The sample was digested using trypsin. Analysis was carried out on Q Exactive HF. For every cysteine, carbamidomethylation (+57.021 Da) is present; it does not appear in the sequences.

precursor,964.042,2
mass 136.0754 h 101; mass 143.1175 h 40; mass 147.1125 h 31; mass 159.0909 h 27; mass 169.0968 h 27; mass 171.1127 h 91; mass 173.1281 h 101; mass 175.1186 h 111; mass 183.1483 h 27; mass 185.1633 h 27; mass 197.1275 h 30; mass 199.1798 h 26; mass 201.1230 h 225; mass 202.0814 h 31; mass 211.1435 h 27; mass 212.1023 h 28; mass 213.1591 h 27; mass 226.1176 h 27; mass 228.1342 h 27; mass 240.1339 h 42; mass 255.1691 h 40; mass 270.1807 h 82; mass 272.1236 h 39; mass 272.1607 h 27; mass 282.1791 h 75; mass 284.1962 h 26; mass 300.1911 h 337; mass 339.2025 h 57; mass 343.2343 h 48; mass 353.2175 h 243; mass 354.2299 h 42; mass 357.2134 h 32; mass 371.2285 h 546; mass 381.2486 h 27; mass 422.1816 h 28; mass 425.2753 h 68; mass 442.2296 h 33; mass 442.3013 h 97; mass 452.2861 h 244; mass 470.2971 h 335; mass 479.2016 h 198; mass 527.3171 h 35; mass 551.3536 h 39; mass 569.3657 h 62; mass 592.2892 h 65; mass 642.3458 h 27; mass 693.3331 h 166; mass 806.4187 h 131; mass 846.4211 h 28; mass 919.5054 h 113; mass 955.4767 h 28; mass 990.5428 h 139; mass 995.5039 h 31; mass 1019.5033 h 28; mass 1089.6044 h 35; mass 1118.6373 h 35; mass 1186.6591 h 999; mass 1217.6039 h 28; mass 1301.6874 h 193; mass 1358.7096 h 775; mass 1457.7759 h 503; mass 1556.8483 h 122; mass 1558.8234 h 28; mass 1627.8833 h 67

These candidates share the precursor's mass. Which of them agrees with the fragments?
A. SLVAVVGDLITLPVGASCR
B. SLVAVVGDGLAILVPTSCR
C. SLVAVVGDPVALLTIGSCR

C; SLVAVVGDPVALLTIGSCR.

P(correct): 99%
Fragment assignments:
m/z 175.1186: y(1)
m/z 422.1816: y(3)
m/z 479.2016: y(4)
m/z 592.2892: y(5)
m/z 693.3331: y(6)
m/z 806.4187: y(7)
m/z 919.5054: y(8)
m/z 990.5428: y(9)
m/z 1089.6044: y(10)
m/z 1186.6591: y(11)
m/z 1301.6874: y(12)
m/z 1358.7096: y(13)
m/z 1457.7759: y(14)
m/z 1556.8483: y(15)
m/z 1627.8833: y(16)
m/z 201.1230: b(2)
m/z 300.1911: b(3)
m/z 371.2285: b(4)
m/z 470.2971: b(5)
m/z 569.3657: b(6)
m/z 642.3458: y(12)-H2O 2+
m/z 282.1791: b(3)-H2O
m/z 353.2175: b(4)-H2O
m/z 452.2861: b(5)-H2O
m/z 551.3536: b(6)-H2O
m/z 173.1281: a(2)
m/z 343.2343: a(4)
m/z 442.3013: a(5)
m/z 143.1175: internal VA-CO
m/z 171.1127: internal VA
m/z 185.1633: internal LV-CO
m/z 197.1275: internal PV
m/z 213.1591: internal LV
m/z 270.1807: internal VAV
m/z 272.1236: internal VGD
m/z 272.1607: internal TIG
m/z 284.1962: internal LVA
m/z 381.2486: internal PVAL